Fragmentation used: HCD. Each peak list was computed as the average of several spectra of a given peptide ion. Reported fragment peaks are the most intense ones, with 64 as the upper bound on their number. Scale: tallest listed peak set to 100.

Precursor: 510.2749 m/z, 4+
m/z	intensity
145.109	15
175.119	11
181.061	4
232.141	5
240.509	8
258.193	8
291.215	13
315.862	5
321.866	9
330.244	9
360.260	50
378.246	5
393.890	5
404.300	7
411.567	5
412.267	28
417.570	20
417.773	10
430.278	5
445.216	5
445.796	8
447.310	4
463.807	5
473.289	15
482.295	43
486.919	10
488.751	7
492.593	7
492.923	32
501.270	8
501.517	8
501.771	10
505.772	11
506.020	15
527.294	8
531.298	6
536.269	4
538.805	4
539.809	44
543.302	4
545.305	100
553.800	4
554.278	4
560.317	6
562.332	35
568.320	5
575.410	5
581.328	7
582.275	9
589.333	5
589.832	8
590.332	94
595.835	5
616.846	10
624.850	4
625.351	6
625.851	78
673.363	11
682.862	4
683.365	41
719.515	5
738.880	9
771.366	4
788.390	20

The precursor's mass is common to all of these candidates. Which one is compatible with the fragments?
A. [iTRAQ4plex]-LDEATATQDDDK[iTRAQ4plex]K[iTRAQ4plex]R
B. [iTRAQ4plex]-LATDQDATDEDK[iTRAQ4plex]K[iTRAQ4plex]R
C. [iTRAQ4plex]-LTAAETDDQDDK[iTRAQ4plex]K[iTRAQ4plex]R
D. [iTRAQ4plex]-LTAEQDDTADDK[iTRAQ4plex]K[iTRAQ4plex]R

Final answer: B, [iTRAQ4plex]-LATDQDATDEDK[iTRAQ4plex]K[iTRAQ4plex]R.

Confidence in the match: very high, 99%
Ion assignments:
b4+ 545.305
y7++ 590.332
y8++ 625.851
y3++ 360.260
y6++ 539.809
y5++ 482.295
y9++ 683.365
b3-H2O+ 412.267
b6+ 788.390
y8+++ 417.570
y5-H2O++ 473.289
cleaved tag 145.109
precursor-NH3++++ 506.020
precursor-H2O++++ 505.772
y1+ 175.119
b5+ 673.363
y4++ 417.773
y8-H2O++ 616.846
y10-NH3++ 738.880
y5+++ 321.866
b4-H2O+ 527.294
y3+++ 240.509
b1+ 258.193
y7-H2O++ 581.328
y6-NH3++ 531.298
y7+++ 393.890
b3+ 430.278
y3+ 719.515
b6-NH3+ 771.366